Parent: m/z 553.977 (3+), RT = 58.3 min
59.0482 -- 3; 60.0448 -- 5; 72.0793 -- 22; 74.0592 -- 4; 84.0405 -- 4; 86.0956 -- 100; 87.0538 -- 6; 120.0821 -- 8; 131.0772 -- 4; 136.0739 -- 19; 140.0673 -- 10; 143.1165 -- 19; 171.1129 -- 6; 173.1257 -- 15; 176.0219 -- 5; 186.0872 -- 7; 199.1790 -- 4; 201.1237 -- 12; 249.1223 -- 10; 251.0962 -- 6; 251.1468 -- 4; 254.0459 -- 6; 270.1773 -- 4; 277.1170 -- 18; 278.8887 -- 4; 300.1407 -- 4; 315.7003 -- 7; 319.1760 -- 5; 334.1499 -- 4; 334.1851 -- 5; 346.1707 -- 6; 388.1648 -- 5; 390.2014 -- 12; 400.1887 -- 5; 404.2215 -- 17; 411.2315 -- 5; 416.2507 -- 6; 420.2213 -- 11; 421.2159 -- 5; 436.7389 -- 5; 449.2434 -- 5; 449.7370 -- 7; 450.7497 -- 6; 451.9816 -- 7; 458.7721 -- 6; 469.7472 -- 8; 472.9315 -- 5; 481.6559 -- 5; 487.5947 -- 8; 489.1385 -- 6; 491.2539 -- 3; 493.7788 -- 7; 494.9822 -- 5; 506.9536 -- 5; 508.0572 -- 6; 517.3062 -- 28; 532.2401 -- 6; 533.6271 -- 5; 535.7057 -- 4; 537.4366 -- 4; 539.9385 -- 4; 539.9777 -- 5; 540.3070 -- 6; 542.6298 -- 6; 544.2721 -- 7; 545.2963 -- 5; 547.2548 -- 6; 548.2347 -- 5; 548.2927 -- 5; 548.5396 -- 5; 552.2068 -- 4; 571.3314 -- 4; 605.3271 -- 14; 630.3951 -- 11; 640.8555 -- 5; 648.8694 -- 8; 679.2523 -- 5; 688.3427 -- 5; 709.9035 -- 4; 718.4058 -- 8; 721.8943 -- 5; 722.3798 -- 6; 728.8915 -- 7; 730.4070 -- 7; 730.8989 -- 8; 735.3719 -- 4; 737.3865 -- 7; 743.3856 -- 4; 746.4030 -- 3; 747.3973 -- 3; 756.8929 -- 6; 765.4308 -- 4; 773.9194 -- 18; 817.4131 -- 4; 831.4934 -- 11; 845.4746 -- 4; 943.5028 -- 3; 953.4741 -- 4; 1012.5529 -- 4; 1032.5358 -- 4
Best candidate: LSYSAK(+43.01)HILIATGSR
Confidence: 30%
Observed mass: 1658.909 Da
Annotated peaks: 60.0448 is imm S; 74.0592 is imm T; 86.0956 is imm L/I; 136.0739 is imm Y; 173.1257 is a2; 201.1237 is b2; 319.1760 is y3; 346.1707 is b3-18; 420.2213 is y4; 491.2539 is y5; 648.8694 is y12(2+); 721.8943 is y13-17(2+); 730.4070 is y13(2+); 773.9194 is y14(2+); 943.5028 is b8

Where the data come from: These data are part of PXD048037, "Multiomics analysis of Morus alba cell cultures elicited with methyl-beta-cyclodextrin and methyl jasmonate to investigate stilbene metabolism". Sample species: Morus alba. Recorded for this sample: material: suspension culture cells; extract: total protein, phenol extraction, tryptic digest. enzyme=trypsin. The peptide ions were fragmented by CID; the mass spectrometer was 6550 iFunnel Q-TOF LC/MS.